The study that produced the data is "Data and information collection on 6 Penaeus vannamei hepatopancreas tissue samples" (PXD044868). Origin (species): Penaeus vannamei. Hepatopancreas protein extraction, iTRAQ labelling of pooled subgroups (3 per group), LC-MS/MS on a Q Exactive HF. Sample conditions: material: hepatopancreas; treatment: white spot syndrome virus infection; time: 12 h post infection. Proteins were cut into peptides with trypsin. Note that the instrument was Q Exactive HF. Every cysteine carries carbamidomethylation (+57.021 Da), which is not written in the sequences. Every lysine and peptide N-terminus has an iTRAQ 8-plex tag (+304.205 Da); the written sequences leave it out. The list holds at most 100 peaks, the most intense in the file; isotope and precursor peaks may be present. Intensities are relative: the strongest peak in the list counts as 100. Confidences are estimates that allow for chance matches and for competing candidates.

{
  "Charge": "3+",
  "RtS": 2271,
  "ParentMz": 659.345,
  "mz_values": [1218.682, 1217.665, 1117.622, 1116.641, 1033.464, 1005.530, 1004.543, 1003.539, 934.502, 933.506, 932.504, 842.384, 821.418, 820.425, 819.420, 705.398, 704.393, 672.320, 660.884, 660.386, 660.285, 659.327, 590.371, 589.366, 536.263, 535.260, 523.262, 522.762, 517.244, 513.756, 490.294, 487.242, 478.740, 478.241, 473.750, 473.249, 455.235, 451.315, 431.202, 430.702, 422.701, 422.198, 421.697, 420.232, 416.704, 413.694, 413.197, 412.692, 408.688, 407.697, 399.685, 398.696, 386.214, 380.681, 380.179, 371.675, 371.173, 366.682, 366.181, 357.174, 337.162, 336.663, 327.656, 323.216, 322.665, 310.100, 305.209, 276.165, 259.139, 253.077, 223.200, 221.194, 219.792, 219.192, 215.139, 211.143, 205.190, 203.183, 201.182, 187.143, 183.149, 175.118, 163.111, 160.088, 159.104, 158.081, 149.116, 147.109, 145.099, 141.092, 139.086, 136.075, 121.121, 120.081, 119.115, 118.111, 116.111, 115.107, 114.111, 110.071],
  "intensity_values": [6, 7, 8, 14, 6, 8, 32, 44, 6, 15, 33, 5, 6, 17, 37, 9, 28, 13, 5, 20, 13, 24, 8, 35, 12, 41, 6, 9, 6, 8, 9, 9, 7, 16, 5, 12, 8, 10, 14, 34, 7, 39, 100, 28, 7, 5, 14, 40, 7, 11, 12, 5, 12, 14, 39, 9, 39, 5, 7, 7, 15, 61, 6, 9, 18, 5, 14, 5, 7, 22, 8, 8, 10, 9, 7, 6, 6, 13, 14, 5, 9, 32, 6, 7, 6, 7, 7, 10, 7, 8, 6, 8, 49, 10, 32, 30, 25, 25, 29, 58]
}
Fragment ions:
- immonium H, 110.071
- tag reporter, 114.111
- tag reporter, 115.107
- tag reporter, 116.111
- tag reporter, 118.111
- tag reporter, 119.115
- tag reporter, 121.121
- y1, 175.118
- int(TI-28), 187.143
- int(TI), 215.139
- y2-17, 259.139
- y2, 276.165
- cleaved tag, 305.209
- b3-18(2+), 327.656
- b3(2+), 336.663
- b3(2+) M+1, 337.162
- b4-18(2+), 371.173
- b4-18(2+) M+1, 371.675
- b4(2+), 380.179
- b4(2+) M+1, 380.681
- b1, 420.232
- b5-18(2+), 421.697
- b5-18(2+) M+1, 422.198
- b5-18(2+) M+2, 422.701
- b5(2+), 430.702
- b5(2+) M+1, 431.202
- b6-18(2+), 478.241
- b6-18(2+) M+1, 478.740
- b6(2+), 487.242
- y4, 490.294
- b7-18(2+), 513.756
- b2-18, 517.244
- b7(2+), 522.762
- b7(2+) M+1, 523.262
- b2, 535.260
- b2 M+1, 536.263
- y5, 589.366
- y5 M+1, 590.371
- b3, 672.320
- y6, 704.393
- y6 M+1, 705.398
- y7, 819.420
- y7 M+1, 820.425
- b5-18, 842.384
- y8, 932.504
- y8 M+1, 933.506
- y8 M+2, 934.502
- y9, 1003.539
- y9 M+1, 1004.543
- y10, 1116.641
- y11, 1217.665
Suggested sequence: N(+0.98)DHSTIAIDDVTITR (99%)
Protein: MAM domain-containing protein (C7M84_021446, A0A423S9J4)
Residues: 213-227
Species: Penaeus vannamei
Precursor neutral mass: 1975.013 Da